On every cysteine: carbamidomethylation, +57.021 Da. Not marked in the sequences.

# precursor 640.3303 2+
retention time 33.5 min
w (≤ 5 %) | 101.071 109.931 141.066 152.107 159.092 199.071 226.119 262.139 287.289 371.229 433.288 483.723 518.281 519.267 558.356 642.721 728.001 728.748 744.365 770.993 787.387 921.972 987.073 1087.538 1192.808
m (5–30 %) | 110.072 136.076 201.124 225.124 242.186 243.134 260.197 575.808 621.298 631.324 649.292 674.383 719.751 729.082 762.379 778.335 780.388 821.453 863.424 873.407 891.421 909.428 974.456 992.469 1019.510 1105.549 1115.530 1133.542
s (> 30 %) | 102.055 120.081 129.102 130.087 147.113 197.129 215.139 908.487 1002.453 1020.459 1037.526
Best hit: ELESFREELK (99%)
Modifications: none
Precursor mass error: +0.4 ppm
Protein: Alpha-2-macroglobulin receptor-associated protein (Lrpap1, P55302)
Organism: Mus musculus
Observed mass: 1278.646 Da
Peak assignments:
102.055 a1
120.081 imm F
129.102 y1-H2O
130.087 y1-NH3
147.113 y1
215.139 a2
225.124 b2-H2O
242.186 y2-H2O
243.134 b2
260.197 y2
371.229 y3-H2O
518.281 y4
519.267 y8²⁺
575.808 y9²⁺
631.324 parent-H2O²⁺
674.383 y5
744.365 b6-H2O
762.379 b6
821.453 y6
863.424 a7
873.407 b7-H2O
891.421 b7
908.487 y7
992.469 a8
1002.453 b8-H2O
1019.510 y8-H2O
1020.459 b8
1037.526 y8
1105.549 a9
1115.530 b9-H2O
1133.542 b9

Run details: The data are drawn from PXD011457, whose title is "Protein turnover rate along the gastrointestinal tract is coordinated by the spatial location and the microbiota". Source organism: Mus musculus. Cleaved with trypsin. Fragmentation = HCD.